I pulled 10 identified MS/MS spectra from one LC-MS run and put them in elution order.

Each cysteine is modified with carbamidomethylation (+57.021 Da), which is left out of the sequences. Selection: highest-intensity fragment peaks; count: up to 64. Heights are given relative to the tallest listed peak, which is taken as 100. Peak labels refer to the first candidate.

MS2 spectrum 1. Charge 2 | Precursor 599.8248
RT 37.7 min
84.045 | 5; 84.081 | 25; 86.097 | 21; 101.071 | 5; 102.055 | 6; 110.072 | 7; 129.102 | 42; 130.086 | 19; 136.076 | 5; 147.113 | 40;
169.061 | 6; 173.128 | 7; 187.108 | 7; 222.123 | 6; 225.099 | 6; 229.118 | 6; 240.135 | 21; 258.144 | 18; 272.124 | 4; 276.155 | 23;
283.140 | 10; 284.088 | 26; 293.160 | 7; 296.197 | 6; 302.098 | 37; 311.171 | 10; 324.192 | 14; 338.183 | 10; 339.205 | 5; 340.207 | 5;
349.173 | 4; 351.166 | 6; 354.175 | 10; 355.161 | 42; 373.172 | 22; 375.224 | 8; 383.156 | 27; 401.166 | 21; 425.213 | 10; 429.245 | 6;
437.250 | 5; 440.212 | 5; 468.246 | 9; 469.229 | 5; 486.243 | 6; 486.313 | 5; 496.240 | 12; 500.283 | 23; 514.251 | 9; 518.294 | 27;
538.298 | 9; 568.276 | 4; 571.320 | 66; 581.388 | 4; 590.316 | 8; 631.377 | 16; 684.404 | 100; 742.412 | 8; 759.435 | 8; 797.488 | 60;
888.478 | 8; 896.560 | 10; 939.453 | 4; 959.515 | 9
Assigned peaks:
147.11: y1 +K
518.29: y5
631.38: y6 +I
759.44: y7 +Q
888.48: y8 +E
959.52: y9 +A
240.14: b2 +[Gln->pyro-Glu]-QK
311.17: b3 +A
440.21: b4 +E
568.28: b5 +Q
939.45: b9
129.10: y1-18
130.09: y1-17
500.28: y5-18
742.41: y7-17
222.12: b2-18
293.16: b3-18
84.05: a1
258.14: internal-IGS
84.08: imm. K-17
86.10: imm. L/I
101.07: imm. Q
102.06: imm. E
Putative IDs:
1. [Gln->pyro-Glu]-QKAEQIGSNIK - confident
Modifications: cyclisation to pyroglutamate on the N-terminus
Organism: Segatella baroniae

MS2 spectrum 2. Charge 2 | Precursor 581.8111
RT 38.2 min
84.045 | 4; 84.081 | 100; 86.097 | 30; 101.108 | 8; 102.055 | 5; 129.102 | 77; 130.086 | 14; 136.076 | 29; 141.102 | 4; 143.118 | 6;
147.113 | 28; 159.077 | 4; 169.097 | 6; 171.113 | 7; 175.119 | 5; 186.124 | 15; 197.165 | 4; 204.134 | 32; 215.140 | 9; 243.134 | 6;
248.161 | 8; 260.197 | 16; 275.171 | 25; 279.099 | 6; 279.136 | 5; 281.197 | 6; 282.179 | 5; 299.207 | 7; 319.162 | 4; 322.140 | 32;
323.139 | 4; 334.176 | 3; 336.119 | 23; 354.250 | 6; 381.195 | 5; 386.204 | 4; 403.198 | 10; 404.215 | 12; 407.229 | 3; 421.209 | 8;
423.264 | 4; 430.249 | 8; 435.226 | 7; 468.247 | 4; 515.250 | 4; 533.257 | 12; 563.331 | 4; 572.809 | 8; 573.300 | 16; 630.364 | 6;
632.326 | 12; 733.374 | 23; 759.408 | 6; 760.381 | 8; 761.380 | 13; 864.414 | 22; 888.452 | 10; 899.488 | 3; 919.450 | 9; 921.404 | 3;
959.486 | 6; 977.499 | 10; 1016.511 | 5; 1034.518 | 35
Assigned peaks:
147.11: y1 +K
204.13: y2 +G
275.17: y3 +A
404.22: y4 +E
533.26: y5 +E
632.33: y6 +V
733.37: y7 +T
864.41: y8 +M
977.50: y9 +L
1034.52: y10 +G
186.12: b2 +KG
299.21: b3 +L
430.25: b4 +M
630.36: b6 +TV
759.41: b7 +E
888.45: b8 +E
959.49: b9 +A
1016.51: b10 +G
129.10: y1-18
130.09: y1-17
386.20: y4-18
515.25: y5-18
169.10: b2-17
281.20: b3-18
282.18: b3-17
101.11: a1
572.81: prec-18^2
573.30: prec-17^2
143.12: internal-GL-28
171.11: internal-GL
84.05: imm. E-18
84.08: imm. K-17
86.10: imm. L/I
102.06: imm. E
Putative IDs:
1. KGLMTVEEAGK - confident
Modifications: none
Organism: Segatella baroniae

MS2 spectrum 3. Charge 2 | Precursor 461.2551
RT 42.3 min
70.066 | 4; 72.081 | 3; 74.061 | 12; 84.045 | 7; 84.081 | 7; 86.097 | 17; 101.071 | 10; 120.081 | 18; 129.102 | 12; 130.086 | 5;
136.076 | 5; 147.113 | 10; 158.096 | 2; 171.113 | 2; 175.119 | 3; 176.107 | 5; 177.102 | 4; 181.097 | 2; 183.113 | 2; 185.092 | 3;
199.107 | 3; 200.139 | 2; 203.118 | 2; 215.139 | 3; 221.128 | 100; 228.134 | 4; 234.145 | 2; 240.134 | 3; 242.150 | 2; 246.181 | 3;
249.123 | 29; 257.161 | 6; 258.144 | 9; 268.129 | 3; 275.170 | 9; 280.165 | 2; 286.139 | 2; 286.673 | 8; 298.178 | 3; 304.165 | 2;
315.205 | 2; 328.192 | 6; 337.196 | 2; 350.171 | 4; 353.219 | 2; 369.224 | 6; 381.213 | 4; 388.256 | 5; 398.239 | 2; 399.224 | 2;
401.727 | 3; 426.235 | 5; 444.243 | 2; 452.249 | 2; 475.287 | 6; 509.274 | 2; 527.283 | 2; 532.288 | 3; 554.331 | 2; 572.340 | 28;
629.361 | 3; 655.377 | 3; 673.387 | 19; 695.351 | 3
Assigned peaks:
147.11: y1 +K
275.17: y2 +Q
388.26: y3 +I
475.29: y4 +S
572.34: y5 +P
286.67: y5^2
673.39: y6 +T
337.20: y6^2
249.12: b2 +TF
350.17: b3 +T
129.10: y1-18
130.09: y1-17
257.16: y2-18
258.14: y2-17
554.33: y5-18
655.38: y6-18
328.19: y6-18^2
401.73: y7-18^2
74.06: a1
221.13: a2
452.25: prec-18^2
171.11: internal-TP-28
181.10: internal-TP-18
185.09: internal-PS
199.11: internal-TP
242.15: internal-IQ
268.13: internal-TPS-18
280.17: internal-PSI-18
286.14: internal-TPS
298.18: internal-PSI
399.22: internal-TPSI
426.24: internal-PSIQ
70.07: imm. P
84.05: imm. Q-17
84.08: imm. K-17
86.10: imm. L/I
101.07: imm. Q
120.08: imm. F
Putative IDs:
1. TFTPSIQK - confident
Modifications: none
Organism: Segatella baroniae

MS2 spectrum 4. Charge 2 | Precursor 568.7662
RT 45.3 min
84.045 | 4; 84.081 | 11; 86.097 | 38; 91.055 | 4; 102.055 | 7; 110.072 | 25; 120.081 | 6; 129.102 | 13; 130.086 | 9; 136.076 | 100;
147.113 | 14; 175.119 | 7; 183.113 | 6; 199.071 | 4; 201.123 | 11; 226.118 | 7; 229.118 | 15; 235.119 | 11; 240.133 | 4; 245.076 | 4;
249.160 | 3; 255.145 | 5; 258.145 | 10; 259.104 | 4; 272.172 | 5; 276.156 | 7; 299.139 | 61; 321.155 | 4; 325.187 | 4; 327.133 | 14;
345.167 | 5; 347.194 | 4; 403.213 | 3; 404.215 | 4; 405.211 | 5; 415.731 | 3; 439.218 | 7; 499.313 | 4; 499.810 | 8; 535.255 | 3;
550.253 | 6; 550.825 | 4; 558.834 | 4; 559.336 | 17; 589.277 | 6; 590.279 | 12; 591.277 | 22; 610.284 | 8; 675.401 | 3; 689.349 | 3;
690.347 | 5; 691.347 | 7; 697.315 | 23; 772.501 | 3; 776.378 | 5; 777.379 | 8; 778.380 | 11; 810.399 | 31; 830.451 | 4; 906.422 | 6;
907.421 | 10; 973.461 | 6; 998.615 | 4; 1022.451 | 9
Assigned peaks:
147.11: y1 +K
276.16: y2 +E
439.22: y3 +Y
610.28: y5 +GN
697.32: y6 +S
810.40: y7 +L
973.46: y8 +Y
327.13: b2 +YY
129.10: y1-18
130.09: y1-17
258.15: y2-18
535.26: y4-18
299.14: a2
183.11: internal-LS-18
201.12: internal-LS
259.10: internal-SGN
84.05: imm. E-18
84.08: imm. K-17
86.10: imm. L/I
102.06: imm. E
136.08: imm. Y
Putative IDs:
1. YYLSGNYEK - confident
Modifications: none
Organism: Segatella baroniae

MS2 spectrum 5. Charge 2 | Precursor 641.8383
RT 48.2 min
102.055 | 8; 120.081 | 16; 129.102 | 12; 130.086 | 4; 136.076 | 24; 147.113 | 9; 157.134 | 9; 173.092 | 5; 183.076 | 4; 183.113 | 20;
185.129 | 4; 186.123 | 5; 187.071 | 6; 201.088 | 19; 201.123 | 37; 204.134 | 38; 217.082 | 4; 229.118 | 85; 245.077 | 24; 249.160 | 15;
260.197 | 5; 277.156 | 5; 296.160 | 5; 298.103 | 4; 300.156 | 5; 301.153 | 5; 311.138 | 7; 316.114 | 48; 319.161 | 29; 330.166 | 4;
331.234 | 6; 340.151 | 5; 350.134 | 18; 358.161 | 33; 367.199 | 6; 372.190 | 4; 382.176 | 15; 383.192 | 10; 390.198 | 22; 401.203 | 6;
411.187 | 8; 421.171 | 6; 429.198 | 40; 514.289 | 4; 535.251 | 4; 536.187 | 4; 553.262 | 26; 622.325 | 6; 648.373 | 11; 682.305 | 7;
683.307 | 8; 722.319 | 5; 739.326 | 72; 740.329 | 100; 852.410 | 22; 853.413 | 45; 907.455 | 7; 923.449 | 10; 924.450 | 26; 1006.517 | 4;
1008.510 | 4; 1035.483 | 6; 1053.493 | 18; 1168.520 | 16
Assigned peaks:
147.11: y1 +K
204.13: y2 +G
367.20: y3 +Y
648.37: y6 +PAI
1006.52: y9 +ETQ
277.16: b2 +LY
129.10: y1-18
130.09: y1-17
186.12: y2-18
249.16: a2
102.06: imm. E
136.08: imm. Y
Putative IDs:
1. LYETQPAIYGK - fairly confident
Modifications: none
Organism: Segatella baroniae
Apparently also in the isolation window: LDEAIGEYADGK, charge 2, m/z 640.80; its peaks: b2 229.12, y3 319.16, b3 358.16, y4 390.20, b4 429.20, y5 553.26, y6 682.31, y7 739.33, y8 852.41, y9 923.45

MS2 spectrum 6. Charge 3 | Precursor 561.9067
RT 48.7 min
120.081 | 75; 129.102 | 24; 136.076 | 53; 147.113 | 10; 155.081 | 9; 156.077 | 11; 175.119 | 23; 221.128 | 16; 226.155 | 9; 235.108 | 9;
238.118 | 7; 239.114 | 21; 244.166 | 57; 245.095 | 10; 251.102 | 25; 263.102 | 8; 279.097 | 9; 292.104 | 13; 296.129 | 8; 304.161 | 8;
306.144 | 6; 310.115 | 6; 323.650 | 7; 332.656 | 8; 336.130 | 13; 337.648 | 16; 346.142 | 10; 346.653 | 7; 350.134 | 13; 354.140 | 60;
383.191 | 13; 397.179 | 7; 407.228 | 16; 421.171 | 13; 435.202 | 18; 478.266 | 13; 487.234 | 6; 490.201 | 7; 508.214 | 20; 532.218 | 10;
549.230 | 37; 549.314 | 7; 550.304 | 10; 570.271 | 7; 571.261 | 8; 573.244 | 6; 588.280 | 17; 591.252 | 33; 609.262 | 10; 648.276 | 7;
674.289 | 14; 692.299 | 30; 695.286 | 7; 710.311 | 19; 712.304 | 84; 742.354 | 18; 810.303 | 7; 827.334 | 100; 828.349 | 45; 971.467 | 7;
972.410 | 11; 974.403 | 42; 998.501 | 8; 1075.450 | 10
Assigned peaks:
175.12: y1 +R
304.16: y2 +E
435.20: y3 +M
712.30: y5 +YN
827.33: y6 +D
974.40: y7 +F
1075.45: y8 +T
239.11: b2 +HT
354.14: b3 +D
508.21: b5 +PG
609.26: b6 +T
710.31: b7 +T
972.41: b9 +FD
532.22: y4-17
695.29: y5-17
810.30: y6-17
336.13: b3-18
490.20: b5-18
591.25: b6-18
296.13: b6-18^2
692.30: b7-18
346.65: b7-18^2
155.08: internal-PG
235.11: internal-FD-28
251.10: internal-DY-28
263.10: internal-FD
279.10: internal-DY
120.08: imm. F
136.08: imm. Y
Putative IDs:
1. HTDPGTTFDYNMER - confident
Modifications: none
Organism: Segatella baroniae
Apparently also in the isolation window: KNPM[Oxidation]TPGIDYAAYPK, charge 3, m/z 561.28; its peaks: y1 147.11, y2 244.17, y3 407.23, y4 478.27, b4 487.23, b5 588.28, b7 742.35

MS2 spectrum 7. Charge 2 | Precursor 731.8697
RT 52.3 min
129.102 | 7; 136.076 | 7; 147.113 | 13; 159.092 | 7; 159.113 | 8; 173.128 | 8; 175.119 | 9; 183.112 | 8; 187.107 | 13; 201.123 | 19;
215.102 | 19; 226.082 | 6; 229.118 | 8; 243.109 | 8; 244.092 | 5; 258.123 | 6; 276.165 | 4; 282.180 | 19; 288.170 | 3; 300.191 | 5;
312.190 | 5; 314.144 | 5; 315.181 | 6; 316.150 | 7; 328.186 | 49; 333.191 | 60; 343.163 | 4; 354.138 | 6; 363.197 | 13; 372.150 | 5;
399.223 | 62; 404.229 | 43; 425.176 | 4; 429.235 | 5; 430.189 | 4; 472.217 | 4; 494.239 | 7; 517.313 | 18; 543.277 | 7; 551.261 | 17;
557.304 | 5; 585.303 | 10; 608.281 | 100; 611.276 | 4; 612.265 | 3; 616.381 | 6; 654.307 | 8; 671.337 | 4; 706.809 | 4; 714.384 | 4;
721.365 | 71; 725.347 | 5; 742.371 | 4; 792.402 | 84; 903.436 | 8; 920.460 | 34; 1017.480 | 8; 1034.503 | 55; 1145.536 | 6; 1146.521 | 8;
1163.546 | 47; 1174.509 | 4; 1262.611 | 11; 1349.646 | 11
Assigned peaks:
175.12: y1 +R
276.17: y2 +T
363.20: y3 +S
494.24: y4 +M
551.26: y5 +G
608.28: y6 +G
721.37: y7 +L
792.40: y8 +A
920.46: y9 +Q
1034.50: y10 +N
1163.55: y11 +E
1262.61: y12 +V
1349.65: y13 +S
201.12: b2 +IS
300.19: b3 +V
429.24: b4 +E
543.28: b5 +N
671.34: b6 +Q
742.37: b7 +A
903.44: y9-17
1017.48: y10-17
1145.54: y11-18
1146.52: y11-17
183.11: b2-18
282.18: b3-18
654.31: b6-17
725.35: b7-17
173.13: a2
159.11: internal-SV-28
187.11: internal-SV
226.08: internal-EN-18
229.12: internal-VE
243.11: internal-NQ
244.09: internal-EN
314.14: internal-NQA
316.15: internal-SVE
343.16: internal-VEN
354.14: internal-ENQ-18
372.15: internal-ENQ
430.19: internal-SVEN
Putative IDs:
1. ISVENQALGGMSTR - confident
Modifications: none
Organism: Segatella baroniae

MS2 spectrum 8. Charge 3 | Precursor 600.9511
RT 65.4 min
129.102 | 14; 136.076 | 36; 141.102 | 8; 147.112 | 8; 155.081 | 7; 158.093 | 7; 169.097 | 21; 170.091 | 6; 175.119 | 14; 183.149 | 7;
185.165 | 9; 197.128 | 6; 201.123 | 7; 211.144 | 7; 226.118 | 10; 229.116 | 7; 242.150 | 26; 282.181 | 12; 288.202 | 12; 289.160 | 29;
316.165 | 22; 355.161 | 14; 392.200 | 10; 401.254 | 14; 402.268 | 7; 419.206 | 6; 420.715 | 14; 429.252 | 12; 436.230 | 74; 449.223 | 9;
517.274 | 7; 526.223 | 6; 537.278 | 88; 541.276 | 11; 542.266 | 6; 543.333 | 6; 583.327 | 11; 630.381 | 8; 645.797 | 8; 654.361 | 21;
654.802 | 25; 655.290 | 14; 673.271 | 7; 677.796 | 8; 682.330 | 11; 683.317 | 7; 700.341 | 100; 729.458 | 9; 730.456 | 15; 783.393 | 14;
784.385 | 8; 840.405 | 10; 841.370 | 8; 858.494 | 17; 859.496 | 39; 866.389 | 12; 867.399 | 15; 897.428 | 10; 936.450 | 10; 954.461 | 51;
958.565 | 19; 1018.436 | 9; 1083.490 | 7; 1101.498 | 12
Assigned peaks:
175.12: y1 +R
289.16: y3 +GG
436.23: y4 +F
537.28: y5 +T
700.34: y6 +Y
1018.44: y10
211.14: b2 +IP
282.18: b3 +A
429.25: b4 +F
583.33: b6 +PG
654.36: b7 +A
783.39: b8 +E
954.46: b11 +GGG
1101.50: b12 +M[Oxidation]
158.09: y1-17
419.21: y4-17
682.33: y6-18
683.32: y6-17
840.41: y8-64
677.80: y14-18^2
936.45: b11-18
1083.49: b12-18
183.15: a2
401.25: a4
141.10: internal-PA-28
155.08: internal-PG
169.10: internal-PA
226.12: internal-PGA
316.17: internal-PAF
355.16: internal-PGAE
541.28: internal-PAFPGA
136.08: imm. Y
Putative IDs:
1. IPAFPGAEGGGM[Oxidation]YTFGGR - confident
Modifications: oxidation on M12
Organism: Segatella baroniae
Apparently also in the isolation window: GALVEVEVLAAK, charge 2, m/z 599.85; its peaks: y1 147.11, b3 242.15, y4 402.27, y6 630.38, y8 858.49

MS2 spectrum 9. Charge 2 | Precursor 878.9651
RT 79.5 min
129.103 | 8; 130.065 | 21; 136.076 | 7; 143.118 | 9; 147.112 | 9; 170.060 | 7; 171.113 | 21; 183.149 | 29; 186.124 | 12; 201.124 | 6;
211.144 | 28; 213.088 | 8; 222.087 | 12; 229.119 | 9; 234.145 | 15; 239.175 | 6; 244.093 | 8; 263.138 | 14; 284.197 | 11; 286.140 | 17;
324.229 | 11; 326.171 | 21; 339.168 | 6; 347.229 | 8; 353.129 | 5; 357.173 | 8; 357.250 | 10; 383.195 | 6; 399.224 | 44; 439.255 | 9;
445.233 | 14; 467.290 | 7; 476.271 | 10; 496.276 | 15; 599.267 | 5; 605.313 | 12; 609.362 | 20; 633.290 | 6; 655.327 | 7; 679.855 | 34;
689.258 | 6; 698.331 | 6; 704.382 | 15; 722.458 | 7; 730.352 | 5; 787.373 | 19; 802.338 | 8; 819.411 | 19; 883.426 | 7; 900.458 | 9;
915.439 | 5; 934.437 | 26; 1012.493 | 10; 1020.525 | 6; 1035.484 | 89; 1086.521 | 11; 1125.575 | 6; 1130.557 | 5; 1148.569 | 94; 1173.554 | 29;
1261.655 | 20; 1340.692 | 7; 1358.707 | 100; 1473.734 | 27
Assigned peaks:
147.11: y1 +K
234.15: y2 +S
347.23: y3 +L
476.27: y4 +E
605.31: y5 +E
704.38: y6 +V
819.41: y7 +D
934.44: y8 +D
1035.48: y9 +T
1148.57: y10 +L
1261.66: y11 +I
1358.71: y12 +P
679.86: y12^2
1473.73: y13 +D
171.11: b2 +LG
284.20: b3 +I
399.22: b4 +D
496.28: b5 +P
609.36: b6 +I
129.10: y1-18
1130.56: y10-18
1340.69: y12-18
143.12: a2
183.15: internal-PI-28
201.12: internal-LS
211.14: internal-PI
213.09: internal-DP
229.12: internal-ID
286.14: internal-GID
324.23: internal-PIL
326.17: internal-IDP
383.20: internal-GIDP
439.26: internal-IDPI
655.33: internal-PILTDD
Putative IDs:
1. LGIDPILTDDVEELSK - confident
Modifications: none
Organism: Segatella baroniae

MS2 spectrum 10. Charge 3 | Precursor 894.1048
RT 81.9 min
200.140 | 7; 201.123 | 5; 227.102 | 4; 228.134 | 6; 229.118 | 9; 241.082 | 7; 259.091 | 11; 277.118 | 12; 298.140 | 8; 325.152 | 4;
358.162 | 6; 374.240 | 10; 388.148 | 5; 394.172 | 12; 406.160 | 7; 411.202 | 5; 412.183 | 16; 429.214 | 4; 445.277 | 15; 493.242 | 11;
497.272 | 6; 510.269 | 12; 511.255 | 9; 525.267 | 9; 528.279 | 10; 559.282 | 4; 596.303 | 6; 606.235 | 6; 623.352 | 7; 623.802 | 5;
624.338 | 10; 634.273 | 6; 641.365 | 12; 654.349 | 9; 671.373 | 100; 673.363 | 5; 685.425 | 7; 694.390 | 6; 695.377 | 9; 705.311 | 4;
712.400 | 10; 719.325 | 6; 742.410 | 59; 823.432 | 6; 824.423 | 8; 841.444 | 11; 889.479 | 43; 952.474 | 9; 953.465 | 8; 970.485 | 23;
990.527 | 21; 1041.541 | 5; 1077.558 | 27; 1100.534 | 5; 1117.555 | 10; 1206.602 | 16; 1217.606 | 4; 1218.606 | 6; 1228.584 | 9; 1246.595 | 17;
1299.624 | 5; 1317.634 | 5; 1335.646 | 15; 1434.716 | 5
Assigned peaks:
374.24: y3 +NLK
445.28: y4 +A
671.37: y6 +PE
742.41: y7 +A
889.48: y8 +F
990.53: y9 +T
1077.56: y10 +S
1206.60: y11 +E
1335.65: y12 +E
1434.72: y13 +V
228.13: b2 +QV
429.21: b4 +NS
528.28: b5 +V
641.37: b6 +L
712.40: b7 +A
841.44: b8 +E
970.49: b9 +E
1117.56: b10 +F
1246.60: b11 +E
654.35: y6-17
1317.63: y12-18
325.15: b3-17
411.20: b4-18
412.18: b4-17
510.27: b5-18
511.26: b5-17
623.35: b6-18
624.34: b6-17
694.39: b7-18
695.38: b7-17
823.43: b8-18
824.42: b8-17
952.47: b9-18
953.47: b9-17
1100.53: b10-17
1228.58: b11-18
200.14: a2
1218.61: a11
201.12: internal-EV-28
227.10: internal-PE
229.12: internal-EV
241.08: internal-EE-18
259.09: internal-EE
277.12: internal-EF
298.14: internal-APE
358.16: internal-EVE
388.15: internal-EEF-18
406.16: internal-EEF
525.27: internal-PEANL
Putative IDs:
1. QVNSVLAEEFEVEESTFAPEANLK - confident
Modifications: none
Organism: Segatella baroniae

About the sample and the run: The material is from Segatella baroniae B14. Conditions of this sample: strain: B14; material: cells; medium: M2-B. Enzyme used for proteolysis: trypsin. Instrument: Q Exactive HF (fragmentation by HCD).